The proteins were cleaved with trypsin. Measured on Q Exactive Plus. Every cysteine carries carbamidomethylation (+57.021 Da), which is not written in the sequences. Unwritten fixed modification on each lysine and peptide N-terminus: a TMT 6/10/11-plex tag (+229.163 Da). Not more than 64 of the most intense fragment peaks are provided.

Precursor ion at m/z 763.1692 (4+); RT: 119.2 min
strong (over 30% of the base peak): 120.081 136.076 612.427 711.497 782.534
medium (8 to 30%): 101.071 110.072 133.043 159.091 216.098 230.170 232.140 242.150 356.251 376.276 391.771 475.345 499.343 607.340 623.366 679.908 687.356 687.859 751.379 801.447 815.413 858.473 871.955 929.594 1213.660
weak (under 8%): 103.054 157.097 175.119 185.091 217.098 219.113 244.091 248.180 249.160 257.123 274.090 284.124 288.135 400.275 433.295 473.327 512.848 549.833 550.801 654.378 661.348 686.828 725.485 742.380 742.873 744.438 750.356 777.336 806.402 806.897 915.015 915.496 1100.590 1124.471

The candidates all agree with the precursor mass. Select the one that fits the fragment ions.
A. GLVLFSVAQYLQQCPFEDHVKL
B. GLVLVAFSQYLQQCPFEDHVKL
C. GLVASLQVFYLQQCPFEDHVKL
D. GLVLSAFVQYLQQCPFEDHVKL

B, namely GLVLVAFSQYLQQCPFEDHVKL. Match counts for b and y ions: 10 for A, 12 for B, 9 for C and 10 for D.

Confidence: 99%
Peaks accounted for:
- 725.485: y4
- 607.340: y8++
- 687.356: y9++
- 751.379: y10++
- 815.413: y11++
- 871.955: y12++
- 400.275: b2
- 499.343: b3
- 612.427: b4
- 711.497: b5
- 782.534: b6
- 929.594: b7
- 742.380: y10-H2O++
- 742.873: y10-NH3++
- 806.402: y11-H2O++
- 806.897: y11-NH3++
- 216.098: internal SQ
- 219.113: internal AF
- 242.150: internal LQ
- 257.123: internal QQ
- 101.071: imm(Q)
- 110.072: imm(H)
- 120.081: imm(F)
- 133.043: imm(C(cam))
- 136.076: imm(Y)
- 230.170: intact tag
- 687.859: y9++ iso1